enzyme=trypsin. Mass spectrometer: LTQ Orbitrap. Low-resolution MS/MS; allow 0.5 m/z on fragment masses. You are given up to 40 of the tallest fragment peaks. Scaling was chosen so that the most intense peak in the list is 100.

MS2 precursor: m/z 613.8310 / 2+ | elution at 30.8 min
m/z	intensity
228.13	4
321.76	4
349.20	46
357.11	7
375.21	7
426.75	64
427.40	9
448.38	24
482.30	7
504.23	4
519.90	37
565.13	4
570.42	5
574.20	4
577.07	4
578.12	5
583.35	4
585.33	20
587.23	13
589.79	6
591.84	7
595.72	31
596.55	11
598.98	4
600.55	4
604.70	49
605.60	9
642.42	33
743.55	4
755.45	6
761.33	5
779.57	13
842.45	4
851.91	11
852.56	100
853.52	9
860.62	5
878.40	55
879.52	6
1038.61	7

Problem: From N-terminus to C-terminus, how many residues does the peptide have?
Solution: 12 residues long.

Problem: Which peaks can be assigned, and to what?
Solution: y3 349.20, y4 448.38, y6 642.42, y6^2 321.76, y7 755.45, y8 852.56, y8^2 426.75, y10 1038.61, y10^2 519.90, y11^2 570.42, b4 375.21, b8 779.57, b9 878.40, y9-18^2 482.30, b3-18 228.13, b4-18 357.11, b8-18 761.33, b9-18 860.62, b6 or y5 585.33, parent-18^2 604.70, y8+i 853.52, b9+i 879.52

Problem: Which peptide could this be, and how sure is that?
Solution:
1) STGEPLGHVPAR[Label:13C(6)] (confidence 0.99)